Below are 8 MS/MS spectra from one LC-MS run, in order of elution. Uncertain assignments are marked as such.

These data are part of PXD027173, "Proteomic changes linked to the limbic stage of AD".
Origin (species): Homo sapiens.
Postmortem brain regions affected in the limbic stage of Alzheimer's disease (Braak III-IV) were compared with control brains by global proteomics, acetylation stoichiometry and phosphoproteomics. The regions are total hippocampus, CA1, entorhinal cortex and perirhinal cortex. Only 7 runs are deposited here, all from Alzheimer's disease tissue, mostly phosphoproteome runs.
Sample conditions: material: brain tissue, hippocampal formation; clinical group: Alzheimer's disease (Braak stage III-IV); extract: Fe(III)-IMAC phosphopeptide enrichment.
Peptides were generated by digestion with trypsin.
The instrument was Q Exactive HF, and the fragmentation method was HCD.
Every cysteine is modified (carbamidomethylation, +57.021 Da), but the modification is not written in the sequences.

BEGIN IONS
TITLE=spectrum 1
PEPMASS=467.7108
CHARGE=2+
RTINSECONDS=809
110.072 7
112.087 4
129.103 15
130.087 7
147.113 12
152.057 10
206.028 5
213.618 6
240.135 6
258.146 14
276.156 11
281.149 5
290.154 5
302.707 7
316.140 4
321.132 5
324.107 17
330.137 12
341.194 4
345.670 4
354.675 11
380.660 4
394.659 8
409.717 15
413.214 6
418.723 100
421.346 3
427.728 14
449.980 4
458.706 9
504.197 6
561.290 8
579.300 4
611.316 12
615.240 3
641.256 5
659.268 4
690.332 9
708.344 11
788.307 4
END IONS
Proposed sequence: RS(ph)PTHEK
How sure: 95%
Modifications: phosphorylation on S2
Protein match: Opalin (OPALIN, Q96PE5)
Peak annotations: {"immonium H": 110.072, "immonium R-NH3": 112.087, "y1-H2O": 129.103, "y1-NH3": 130.087, "y1": 147.113, "y2-H2O": 258.146, "y2": 276.156, "b5-H3PO4²⁺": 281.149, "b5-H2O²⁺": 321.132, "b2": 324.107, "b5²⁺": 330.137, "b6-H3PO4²⁺": 345.670, "b6²⁺": 394.659, "y3": 413.214, "p-H3PO4²⁺": 418.723, "p-H2O²⁺": 458.706, "b4-H2O": 504.197, "b5-H3PO4": 561.290, "y5": 611.316, "b5-H2O": 641.256, "b5": 659.268, "b6-H3PO4": 690.332, "b6": 788.307}

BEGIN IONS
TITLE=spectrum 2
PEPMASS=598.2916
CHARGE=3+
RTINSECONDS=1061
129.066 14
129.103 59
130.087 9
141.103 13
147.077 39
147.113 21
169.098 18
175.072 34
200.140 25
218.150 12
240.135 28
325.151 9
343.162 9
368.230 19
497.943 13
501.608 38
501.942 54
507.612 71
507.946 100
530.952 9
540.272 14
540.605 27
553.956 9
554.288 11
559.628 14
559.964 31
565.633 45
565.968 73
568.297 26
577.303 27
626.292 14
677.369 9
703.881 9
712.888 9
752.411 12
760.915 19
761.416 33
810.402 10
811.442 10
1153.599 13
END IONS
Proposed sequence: SSPAAKPGSTPS(ph)RPSSAK
How sure: 30%
Other possibilities: SSPAAKPGSTPSRPSS(ph)AK (confidence 25%); SSPAAKPGST(ph)PSRPSSAK (confidence 15%); SSPAAKPGSTPSRPS(ph)SAK (confidence 15%)
Protein match: Microtubule-associated protein RP/EB family member 2 (MAPRE2, Q15555)
Peak annotations (top candidate): {"y1-H2O": 129.103, "y1-NH3": 130.087, "a2": 147.077, "y1": 147.113, "b2": 175.072, "y2-H2O": 200.140, "y2": 218.150, "int(PAA)": 240.135, "b4-H2O": 325.151, "b4": 343.162, "int(PAAK)": 368.230, "y16³⁺": 540.272, "p-H3PO4³⁺": 565.633, "p-H3PO4³⁺ iso1": 565.968, "y12-H3PO4²⁺": 577.303, "y12²⁺": 626.292, "y16-H3PO4²⁺": 760.915, "y16-H3PO4²⁺ iso1": 761.416, "y8-H3PO4": 811.442, "y12-H3PO4": 1153.599}

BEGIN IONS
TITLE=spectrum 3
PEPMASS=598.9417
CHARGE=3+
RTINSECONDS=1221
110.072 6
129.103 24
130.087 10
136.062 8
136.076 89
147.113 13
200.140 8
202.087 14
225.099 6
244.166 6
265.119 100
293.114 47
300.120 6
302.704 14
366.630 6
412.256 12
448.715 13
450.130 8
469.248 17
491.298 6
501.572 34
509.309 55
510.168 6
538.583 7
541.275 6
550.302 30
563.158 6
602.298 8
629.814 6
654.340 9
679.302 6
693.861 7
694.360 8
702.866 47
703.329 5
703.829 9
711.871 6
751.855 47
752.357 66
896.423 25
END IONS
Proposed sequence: YEPSDKDRQS(ph)PPPAK
How sure: 90%
Modifications: phosphorylation on S10
Protein match: Zinc finger CCCH domain-containing protein 18 (ZC3H18, Q86VM9)
Peak annotations: {"y1-H2O": 129.103, "y1-NH3": 130.087, "immonium Y": 136.076, "y1": 147.113, "y2-H2O": 200.140, "a2": 265.119, "b2": 293.114, "int(PSD)": 300.120, "y4": 412.256, "y13³⁺": 501.572, "y5": 509.309, "y10²⁺": 602.298, "y12-H3PO4²⁺": 654.340, "y13-H3PO4²⁺": 702.866, "y12²⁺": 703.329, "y13²⁺": 751.855, "y13²⁺ iso1": 752.357}

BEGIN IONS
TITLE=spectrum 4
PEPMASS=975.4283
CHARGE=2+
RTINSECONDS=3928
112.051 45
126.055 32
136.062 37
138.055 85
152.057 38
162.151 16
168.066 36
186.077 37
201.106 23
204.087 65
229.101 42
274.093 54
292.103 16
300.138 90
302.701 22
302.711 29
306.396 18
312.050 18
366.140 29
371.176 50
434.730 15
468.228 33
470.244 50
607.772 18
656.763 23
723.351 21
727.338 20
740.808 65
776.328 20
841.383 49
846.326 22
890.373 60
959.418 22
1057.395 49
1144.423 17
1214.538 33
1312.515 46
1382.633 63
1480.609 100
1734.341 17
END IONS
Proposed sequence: AVPMAPAPASPGSSNDSS(ph)AR
How sure: 40%
Other possibilities: AVPMAPAPASPGSSNDS(ph)SAR (confidence 35%); AVPMAPAPASPGSS(ph)NDSSAR (confidence 15%)
Protein match: Microtubule-associated protein 1S (MAP1S, Q66K74)
Peak annotations (top candidate): {"int(PM-CO)": 201.106, "int(PM)": 229.101, "int(PMA)": 300.138, "int(MAPA)": 371.176, "int(PMAPA)": 468.228, "b5": 470.244, "y13-H3PO4²⁺": 607.772, "y13²⁺": 656.763, "y16-H3PO4²⁺": 727.338, "y15²⁺": 740.808, "y16²⁺": 776.328, "y18-H3PO4²⁺": 841.383, "y18²⁺": 890.373, "y10-H3PO4": 959.418, "y10": 1057.395, "y11": 1144.423, "y13-H3PO4": 1214.538, "y13": 1312.515, "y15-H3PO4": 1382.633, "y15": 1480.609}

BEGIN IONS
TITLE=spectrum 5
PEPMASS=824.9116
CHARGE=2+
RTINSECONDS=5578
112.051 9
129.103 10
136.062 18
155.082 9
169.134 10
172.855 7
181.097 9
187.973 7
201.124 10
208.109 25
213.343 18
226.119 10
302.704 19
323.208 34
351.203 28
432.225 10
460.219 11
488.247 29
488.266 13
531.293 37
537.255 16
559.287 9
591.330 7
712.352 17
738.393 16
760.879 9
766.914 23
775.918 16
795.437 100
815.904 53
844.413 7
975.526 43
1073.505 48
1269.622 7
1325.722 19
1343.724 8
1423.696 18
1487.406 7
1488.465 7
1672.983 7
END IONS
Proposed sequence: QPPGPVPT(ph)PPLPSER
How sure: 90%
Modifications: phosphorylation on T8
Protein match: ARF GTPase-activating protein GIT1 (GIT1, Q9Y2X7)
Peak annotations: {"int(PG)": 155.082, "b2-H2O": 208.109, "b2": 226.119, "int(PGPV)": 351.203, "b5-NH3": 460.219, "y4": 488.247, "y9-H3PO4²⁺": 488.266, "y9²⁺": 537.255, "b6-NH3": 559.287, "y13²⁺": 712.352, "y14²⁺": 760.879, "p-H3PO4²⁺": 775.918, "y7": 795.437, "p-H2O²⁺": 815.904, "y9-H3PO4": 975.526, "y9": 1073.505, "y11": 1269.622, "y13-H3PO4": 1325.722, "y13": 1423.696}

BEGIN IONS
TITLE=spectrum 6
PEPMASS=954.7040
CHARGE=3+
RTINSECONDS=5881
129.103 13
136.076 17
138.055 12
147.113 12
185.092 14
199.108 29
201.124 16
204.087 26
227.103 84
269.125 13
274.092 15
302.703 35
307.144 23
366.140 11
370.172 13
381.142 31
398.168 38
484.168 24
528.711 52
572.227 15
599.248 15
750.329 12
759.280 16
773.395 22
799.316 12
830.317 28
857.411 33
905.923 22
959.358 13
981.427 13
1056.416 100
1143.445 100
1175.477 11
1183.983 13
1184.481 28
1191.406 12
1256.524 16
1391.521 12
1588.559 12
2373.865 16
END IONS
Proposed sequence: GNPEPPVS(ph)GEMDDNSLSPEACYECK
How sure: 80%
Other possibilities: GNPEPPVSGEMDDNS(ph)LSPEACYECK (confidence 10%)
Protein match: Fibrillin-1 (FBN1, P35555)
Peak annotations (top candidate): {"y1-H2O": 129.103, "immonium Y": 136.076, "y1": 147.113, "int(SP)": 185.092, "int(PE-CO)": 199.108, "int(SL)": 201.124, "int(PE)": 227.103, "b3": 269.125, "y2": 307.144, "a4": 370.172, "b4-NH3": 381.142, "b4": 398.168, "y8²⁺": 528.711, "y9²⁺": 572.227, "y4": 599.248, "y5": 759.280, "y6": 830.317, "y7": 959.358, "y8": 1056.416, "y9": 1143.445, "y21-H3PO4²⁺": 1183.983, "y21-H3PO4²⁺ iso1": 1184.481, "y10": 1256.524, "b15-H2O": 1588.559}

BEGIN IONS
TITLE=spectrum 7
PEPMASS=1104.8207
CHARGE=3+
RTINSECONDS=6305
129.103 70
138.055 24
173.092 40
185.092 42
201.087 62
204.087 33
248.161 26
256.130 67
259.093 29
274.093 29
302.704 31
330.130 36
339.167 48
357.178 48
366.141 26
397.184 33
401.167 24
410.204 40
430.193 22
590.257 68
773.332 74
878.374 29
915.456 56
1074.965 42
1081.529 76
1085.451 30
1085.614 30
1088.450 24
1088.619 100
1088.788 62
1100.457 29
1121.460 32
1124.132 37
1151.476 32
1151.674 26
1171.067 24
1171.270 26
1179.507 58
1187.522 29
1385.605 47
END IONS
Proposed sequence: (ac)-AAATADPGAGNPQPGDSSGGGAGGGLPS(ph)PGEQELSR
How sure: 60%
Peak annotations: {"b2": 185.092, "b3": 256.130, "b4-H2O": 339.167, "b4": 357.178, "int(GNPQ)": 397.184, "b5-H2O": 410.204, "y10²⁺": 590.257, "y8": 915.456, "y23²⁺": 1074.965, "y10-H3PO4": 1081.529, "y10": 1179.507, "y25²⁺": 1187.522, "y30²⁺": 1385.605}

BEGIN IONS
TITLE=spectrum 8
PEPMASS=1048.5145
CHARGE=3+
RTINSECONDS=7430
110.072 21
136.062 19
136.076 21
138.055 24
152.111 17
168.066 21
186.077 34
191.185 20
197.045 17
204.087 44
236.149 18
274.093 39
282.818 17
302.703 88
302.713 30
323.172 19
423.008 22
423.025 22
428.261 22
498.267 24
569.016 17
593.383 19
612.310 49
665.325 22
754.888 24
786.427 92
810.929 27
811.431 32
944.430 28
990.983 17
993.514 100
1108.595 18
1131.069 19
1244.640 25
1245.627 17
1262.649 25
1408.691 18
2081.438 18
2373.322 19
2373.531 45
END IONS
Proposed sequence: NLVHGPPAPPQVGADGLYSS(ph)LPNGLGGPPER
How sure: 40%
Other possibilities: NLVHGPPAPPQVGADGLYS(ph)SLPNGLGGPPER (confidence 20%)
Peak annotations (top candidate): {"immonium H": 110.072, "immonium Y": 136.076, "int(PPQ)": 323.172, "y4": 498.267, "y6": 612.310, "b8": 786.427, "b17²⁺": 810.929, "b17²⁺ iso1": 811.431, "y10": 993.514, "b11": 1108.595, "y13-H3PO4": 1262.649}